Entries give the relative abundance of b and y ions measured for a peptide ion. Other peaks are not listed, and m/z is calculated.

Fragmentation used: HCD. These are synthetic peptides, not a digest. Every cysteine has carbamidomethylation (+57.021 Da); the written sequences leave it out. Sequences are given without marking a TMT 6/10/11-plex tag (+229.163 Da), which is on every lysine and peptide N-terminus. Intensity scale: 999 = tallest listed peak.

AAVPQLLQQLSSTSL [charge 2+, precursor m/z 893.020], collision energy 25
219.13 70 y2
301.21 30 b1
320.18 60 y3
372.24 110 b2
407.21 30 y4
471.31 999 b3
494.25 70 y5
607.33 70 y6
696.42 210 b5
735.39 50 y7
809.51 330 b6
863.45 50 y8
922.59 549 b7
976.53 10 y9
1050.65 290 b8
1178.71 150 b9
1291.79 140 b10
1314.73 90 y12
1378.83 70 b11
1465.86 10 b12

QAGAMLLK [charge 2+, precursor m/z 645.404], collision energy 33
358.23 999 b1
376.28 849 y1
429.27 460 b2
486.29 220 b3
489.36 480 y2
557.32 320 b4
602.44 230 y3
688.36 290 b5
733.48 250 y4
801.45 420 b6
804.52 130 y5
861.54 569 y6
914.53 420 b7
932.58 839 y7

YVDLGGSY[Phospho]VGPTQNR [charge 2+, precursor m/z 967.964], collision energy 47
175.12 410 y1
289.16 130 y2
393.23 929 b1
417.22 100 y3
492.30 230 b2
518.27 30 y4
607.33 999 b3
615.32 110 y5
672.34 160 y6
720.41 110 b4
771.41 50 y7
777.43 120 b5
834.46 130 b6
921.49 140 b7
1215.52 20 y11

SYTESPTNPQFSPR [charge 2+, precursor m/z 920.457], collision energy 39
175.12 210 y1
272.17 380 y2
317.20 999 b1
359.20 180 y3
480.27 490 b2
506.27 160 y4
581.31 300 b3
710.36 789 b4
731.38 579 y6
797.39 869 b5
995.49 230 b7
1043.53 470 y9
1109.53 649 b8
1130.56 609 y10
1259.60 220 y11
1334.64 120 b10
1360.65 210 y12
1523.71 210 y13

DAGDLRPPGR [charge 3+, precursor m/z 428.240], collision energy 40
165.10 10 y3 2+
175.12 310 y1
213.63 200 y4 2+
232.14 50 y2
291.68 50 y5 2+
329.19 320 y3
345.20 260 b1
348.22 659 y6 2+
416.23 130 b2
426.25 999 y4
429.24 60 b6 2+
434.24 10 y8 2+
469.76 70 y9 2+
473.26 200 b3
477.76 10 b7 2+
588.28 799 b4
701.37 40 b5